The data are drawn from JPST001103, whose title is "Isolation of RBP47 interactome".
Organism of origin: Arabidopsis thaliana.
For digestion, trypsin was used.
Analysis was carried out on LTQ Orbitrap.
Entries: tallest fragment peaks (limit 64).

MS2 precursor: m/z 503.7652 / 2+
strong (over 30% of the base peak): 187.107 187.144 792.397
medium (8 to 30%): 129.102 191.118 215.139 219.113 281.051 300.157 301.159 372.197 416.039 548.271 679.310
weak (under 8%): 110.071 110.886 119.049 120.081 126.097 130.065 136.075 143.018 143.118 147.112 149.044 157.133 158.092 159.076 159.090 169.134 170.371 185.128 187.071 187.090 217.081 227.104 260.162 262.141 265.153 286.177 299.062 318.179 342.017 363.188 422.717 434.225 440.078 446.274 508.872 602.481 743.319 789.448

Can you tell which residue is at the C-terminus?
Lysine (K).

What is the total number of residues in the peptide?
Length: 9 residues.

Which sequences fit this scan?
TILMNATDK
Confidence: 99%

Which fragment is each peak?
187.144 (a2+), 792.397 (y7+), 679.310 (y6+), 215.139 (b2+), 548.271 (y5+), 129.102 (y1-H2O+), 363.188 (y3+), 434.225 (y4+), 147.112 (y1+), 217.081 (TD internal), 262.141 (y2+)

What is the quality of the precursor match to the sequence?
The mass error is -0.6 ppm, as the calculated m/z is 503.7655.